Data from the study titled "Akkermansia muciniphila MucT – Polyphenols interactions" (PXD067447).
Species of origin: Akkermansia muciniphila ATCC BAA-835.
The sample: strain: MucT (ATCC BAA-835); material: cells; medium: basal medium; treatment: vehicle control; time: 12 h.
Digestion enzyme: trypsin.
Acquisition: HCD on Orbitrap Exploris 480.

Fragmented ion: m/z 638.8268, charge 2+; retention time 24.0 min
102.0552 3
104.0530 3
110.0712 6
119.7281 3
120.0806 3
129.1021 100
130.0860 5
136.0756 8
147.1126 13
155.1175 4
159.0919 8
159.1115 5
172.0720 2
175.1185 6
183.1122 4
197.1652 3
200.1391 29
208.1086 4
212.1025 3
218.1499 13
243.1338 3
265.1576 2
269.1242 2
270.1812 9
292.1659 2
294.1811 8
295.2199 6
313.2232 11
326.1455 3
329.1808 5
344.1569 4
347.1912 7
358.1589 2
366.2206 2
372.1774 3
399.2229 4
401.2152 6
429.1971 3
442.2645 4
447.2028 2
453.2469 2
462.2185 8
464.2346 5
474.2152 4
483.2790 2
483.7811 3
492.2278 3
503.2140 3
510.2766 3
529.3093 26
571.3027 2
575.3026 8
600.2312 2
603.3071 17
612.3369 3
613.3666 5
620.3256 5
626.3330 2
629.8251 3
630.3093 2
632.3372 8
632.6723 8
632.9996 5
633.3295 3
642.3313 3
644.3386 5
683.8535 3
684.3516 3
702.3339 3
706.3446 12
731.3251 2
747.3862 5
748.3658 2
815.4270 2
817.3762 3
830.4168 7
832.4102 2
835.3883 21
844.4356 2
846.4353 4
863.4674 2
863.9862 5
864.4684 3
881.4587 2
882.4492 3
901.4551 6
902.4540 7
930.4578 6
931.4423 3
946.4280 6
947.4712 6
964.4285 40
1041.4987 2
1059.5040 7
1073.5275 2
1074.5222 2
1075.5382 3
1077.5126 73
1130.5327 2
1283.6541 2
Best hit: AKLEEMLDEAK
Confidence in the match: 99%
Could also be: none found
Matched intensity: 60%
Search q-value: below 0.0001
Source protein: Uncharacterized protein (Amuc_0513, B2UNY1)
Organism: Akkermansia muciniphila
Order not shown by the fragments: none
Annotation:
m/z 147.1126: y1 +K
m/z 218.1499: y2 +A
m/z 347.1912: y3 +E
m/z 462.2185: y4 +D
m/z 575.3026: y5 +L
m/z 706.3446: y6 +M
m/z 835.3883: y7 +E
m/z 964.4285: y8 +E
m/z 1077.5126: y9 +L
m/z 603.3071: y10²⁺ +K
m/z 200.1391: b2 +AK
m/z 313.2232: b3 +L
m/z 442.2645: b4 +E
m/z 571.3027: b5 +E
m/z 815.4270: b7 +ML
m/z 930.4578: b8 +D
m/z 1059.5040: b9 +E
m/z 1130.5327: b10 +A
m/z 129.1021: y1-H2O
m/z 130.0860: y1-NH3
m/z 329.1808: y3-H2O
m/z 817.3762: y7-H2O
m/z 183.1122: b2-NH3
m/z 1041.4987: b9-H2O
m/z 629.8251: parent-H2O²⁺
m/z 630.3093: parent-NH3²⁺
m/z 243.1338: internal LE
m/z 358.1589: internal LDE
m/z 372.1774: internal LEE
m/z 429.1971: internal LDEA
m/z 503.2140: internal LEEM
m/z 102.0552: imm E
m/z 104.0530: imm M